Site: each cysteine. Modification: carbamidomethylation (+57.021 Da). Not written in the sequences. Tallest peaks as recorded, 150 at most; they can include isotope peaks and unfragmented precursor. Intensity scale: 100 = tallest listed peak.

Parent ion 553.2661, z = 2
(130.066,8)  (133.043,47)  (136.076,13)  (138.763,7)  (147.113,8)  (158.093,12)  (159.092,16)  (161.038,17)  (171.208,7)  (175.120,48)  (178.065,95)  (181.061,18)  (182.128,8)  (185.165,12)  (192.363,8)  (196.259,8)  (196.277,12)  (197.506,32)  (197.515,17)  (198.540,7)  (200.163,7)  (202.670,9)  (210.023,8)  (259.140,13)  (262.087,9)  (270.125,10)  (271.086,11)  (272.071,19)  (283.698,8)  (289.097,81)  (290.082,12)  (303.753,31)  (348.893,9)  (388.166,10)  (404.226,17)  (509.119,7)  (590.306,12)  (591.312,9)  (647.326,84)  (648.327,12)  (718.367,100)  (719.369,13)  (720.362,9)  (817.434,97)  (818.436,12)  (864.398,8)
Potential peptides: {"CQVAGWGATR": 0.99}
Modifications: only the fixed ones
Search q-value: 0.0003
Source protein: Azurocidin (AZU1, A0A3Q2HZX9)
Location: 148-157
Stretches of unproven order: C1-Q2, G7-T9
Peak labels: a1 = 133.043, y1-NH3 = 158.093, imm W = 159.092, y1 = 175.120, y2-NH3 = 259.140, b2-H2O = 271.086, b2-NH3 = 272.071, b2 = 289.097, b3 = 388.166, y4 = 404.226, y5 = 590.306, y5 iso1 = 591.312, y6 = 647.326, y6 iso1 = 648.327, y7 = 718.367, y7 iso1 = 719.369, y8 = 817.434, y8 iso1 = 818.436

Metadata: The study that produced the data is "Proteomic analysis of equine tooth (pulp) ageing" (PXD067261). Organism(s): Equus caballus. The protease here was trypsin. The instrument in this experiment was Q Exactive HF.